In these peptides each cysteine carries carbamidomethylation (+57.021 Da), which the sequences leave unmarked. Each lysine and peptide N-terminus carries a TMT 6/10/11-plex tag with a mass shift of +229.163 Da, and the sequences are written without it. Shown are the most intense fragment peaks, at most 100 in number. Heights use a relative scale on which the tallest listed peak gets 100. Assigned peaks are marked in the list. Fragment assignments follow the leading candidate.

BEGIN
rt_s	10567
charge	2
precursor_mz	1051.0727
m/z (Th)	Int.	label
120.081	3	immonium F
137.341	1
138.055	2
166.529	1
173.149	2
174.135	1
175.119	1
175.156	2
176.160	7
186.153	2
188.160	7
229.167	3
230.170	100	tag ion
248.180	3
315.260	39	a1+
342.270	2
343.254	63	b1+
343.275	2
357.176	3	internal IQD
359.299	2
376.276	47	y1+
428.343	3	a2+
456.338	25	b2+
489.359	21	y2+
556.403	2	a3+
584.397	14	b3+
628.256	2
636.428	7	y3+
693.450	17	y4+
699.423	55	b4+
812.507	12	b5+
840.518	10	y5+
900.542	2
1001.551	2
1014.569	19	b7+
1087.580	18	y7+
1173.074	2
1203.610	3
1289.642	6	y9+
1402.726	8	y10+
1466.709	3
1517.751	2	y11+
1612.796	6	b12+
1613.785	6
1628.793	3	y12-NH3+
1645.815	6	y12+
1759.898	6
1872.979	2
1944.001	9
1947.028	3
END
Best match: IIQDLSDSCFGFLK - near certain, 99%
PTMs: only the fixed ones; Chemical formula: C90[13C]8H155N19[15N]2O27S; Monoisotopic mass: 2100.1331 Da; Precursor mass error: -1.1 ppm; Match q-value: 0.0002; Protein match: Conserved oligomeric Golgi complex subunit 2 (COG2, Q14746); Position in protein: 571-584; Species: Homo sapiens; Precursor neutral mass: 2100.131 Da

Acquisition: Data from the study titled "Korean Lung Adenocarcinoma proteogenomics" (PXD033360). The sample was taken from Homo sapiens. Conditions of this sample: material: lung tissue; clinical group: never-smoker lung adenocarcinoma without EGFR or ALK alteration; extract: tryptic peptides, high-pH reversed-phase fraction, global proteome; fraction: 16. The protease used was trypsin. The mass spectrometer used was Q Exactive, with HCD as the fragmentation method.